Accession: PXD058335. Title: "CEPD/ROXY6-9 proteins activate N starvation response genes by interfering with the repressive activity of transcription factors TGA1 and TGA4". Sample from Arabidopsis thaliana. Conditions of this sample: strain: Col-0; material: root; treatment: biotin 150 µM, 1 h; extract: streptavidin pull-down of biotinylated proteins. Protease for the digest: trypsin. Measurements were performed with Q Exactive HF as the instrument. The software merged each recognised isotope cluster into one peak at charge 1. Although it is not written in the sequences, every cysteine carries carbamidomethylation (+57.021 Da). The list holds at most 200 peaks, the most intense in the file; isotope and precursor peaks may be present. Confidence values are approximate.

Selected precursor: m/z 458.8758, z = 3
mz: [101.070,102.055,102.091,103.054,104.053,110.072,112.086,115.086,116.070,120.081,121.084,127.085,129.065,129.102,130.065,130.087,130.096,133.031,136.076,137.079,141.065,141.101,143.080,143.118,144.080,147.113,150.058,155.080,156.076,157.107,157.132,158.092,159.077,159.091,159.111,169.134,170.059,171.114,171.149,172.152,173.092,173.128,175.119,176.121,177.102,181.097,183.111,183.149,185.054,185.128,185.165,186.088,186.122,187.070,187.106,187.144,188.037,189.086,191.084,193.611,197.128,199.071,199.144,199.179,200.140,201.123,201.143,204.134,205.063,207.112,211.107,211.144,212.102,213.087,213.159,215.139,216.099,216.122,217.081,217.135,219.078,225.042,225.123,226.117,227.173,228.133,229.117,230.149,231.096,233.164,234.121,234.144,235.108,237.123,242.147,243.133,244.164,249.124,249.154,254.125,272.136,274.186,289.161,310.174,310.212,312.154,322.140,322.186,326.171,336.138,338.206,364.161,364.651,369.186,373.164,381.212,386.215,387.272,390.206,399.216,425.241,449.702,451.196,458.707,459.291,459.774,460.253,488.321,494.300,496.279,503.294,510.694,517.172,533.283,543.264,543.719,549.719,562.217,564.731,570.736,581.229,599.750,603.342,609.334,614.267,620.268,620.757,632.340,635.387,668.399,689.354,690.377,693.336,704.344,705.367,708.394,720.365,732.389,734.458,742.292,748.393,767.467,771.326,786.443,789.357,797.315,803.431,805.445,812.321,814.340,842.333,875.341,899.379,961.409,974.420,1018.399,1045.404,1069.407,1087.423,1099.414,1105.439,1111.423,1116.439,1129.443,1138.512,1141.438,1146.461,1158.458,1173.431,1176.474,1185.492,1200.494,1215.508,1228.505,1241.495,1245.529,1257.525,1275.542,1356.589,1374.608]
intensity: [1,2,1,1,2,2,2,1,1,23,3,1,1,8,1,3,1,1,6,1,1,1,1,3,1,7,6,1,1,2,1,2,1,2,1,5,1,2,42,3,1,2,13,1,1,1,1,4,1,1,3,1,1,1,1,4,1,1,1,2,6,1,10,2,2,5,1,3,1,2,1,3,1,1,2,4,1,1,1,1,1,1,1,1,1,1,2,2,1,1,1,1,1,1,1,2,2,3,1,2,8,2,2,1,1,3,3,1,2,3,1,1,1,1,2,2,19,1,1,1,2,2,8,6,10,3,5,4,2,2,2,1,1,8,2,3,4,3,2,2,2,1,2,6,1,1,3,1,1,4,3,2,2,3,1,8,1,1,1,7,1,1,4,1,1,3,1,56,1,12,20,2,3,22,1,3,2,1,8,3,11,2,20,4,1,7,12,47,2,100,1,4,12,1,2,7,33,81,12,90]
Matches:
  VVASFEGNFPNR, carrying a calcium ion in place of two protons (+37.947 Da) at an undetermined site (0.90)
Precursor neutral mass: 1373.606 Da
Labelled peaks: [(1176.474, "y10"), (1374.608, "precursor"), (1275.542, "y11"), (1158.458, "y10-18"), (171.149, "a2"), (1257.525, "y11-18"), (120.081, "immonium F"), (842.333, "b8"), (386.215, "y3"), (175.119, "y1"), (814.340, "a8"), (1105.439, "y9"), (199.144, "b2"), (1087.423, "y9-18"), (272.136, "y2-17"), (533.283, "y4"), (1200.494, "b11"), (1018.399, "y8"), (143.118, "int VA-28"), (121.084, "immonium F iso1"), (172.152, "a2 iso1"), (704.344, "y6"), (158.092, "y1-17"), (289.161, "y2"), (193.611, "y3^2"), (171.114, "int VA"), (207.112, "int SF-28"), (157.107, "y1-18"), (112.086, "immonium R-17"), (369.186, "y3-17"), (212.102, "int PN"), (176.121, "y1 iso1"), (235.108, "int SF"), (159.077, "int AS"), (141.065, "int AS-18")]